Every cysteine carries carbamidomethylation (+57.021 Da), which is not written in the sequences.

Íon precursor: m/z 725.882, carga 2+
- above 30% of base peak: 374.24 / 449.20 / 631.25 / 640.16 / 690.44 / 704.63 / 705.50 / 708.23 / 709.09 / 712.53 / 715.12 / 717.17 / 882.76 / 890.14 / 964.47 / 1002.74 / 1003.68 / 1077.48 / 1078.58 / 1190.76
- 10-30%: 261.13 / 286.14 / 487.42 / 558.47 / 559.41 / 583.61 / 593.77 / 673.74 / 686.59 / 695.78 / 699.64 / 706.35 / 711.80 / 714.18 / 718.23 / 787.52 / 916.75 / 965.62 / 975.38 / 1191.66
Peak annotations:
| m/z | ion |
|---|---|
| 261.13 | y2+ +NK |
| 374.24 | y3+ +L |
| 487.42 | y4+ +I |
| 558.47 | y5+ +A |
| 686.59 | y6+ +Q |
| 787.52 | y7+ +T |
| 1002.74 | y9+ +SQ |
| 583.61 | y10++ +Y |
| 640.16 | y11++ +L |
| 286.14 | b2+ +(+43.01)-EL |
| 449.20 | b3+ +Y |
| 964.47 | b8+ |
| 1077.48 | b9+ +I |
| 1190.76 | b10+ +L |
| 717.17 | p-H2O++ |
| 965.62 | b8+ iso1 |
| 1003.68 | y9+ iso1 |
| 1078.58 | b9+ iso1 |
| 1191.66 | b10+ iso1 |
First choice: (+43.01)-ELYSQTQAILNK
Estimated confidence: very likely, 85%
Elemental formula: C63H103N17O22
Matched intensity: 51%
Bond coverage: 9 of 11
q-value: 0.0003
Taxon: Bacillus subtilis
Measured neutral mass: 1449.749 Da
Residues whose order the peaks leave open: S4-Q5, N11-K12

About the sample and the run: Material from Bacillus subtilis subsp. subtilis str. 168 was analysed. Conditions of this sample: strain: 168 trp+; material: cells; extract: Lys-C digest; method: LTQ Orbitrap Elite, CID. The technique used to fragment the peptides was CID. The fragment scans are low resolution (about ±0.5 m/z).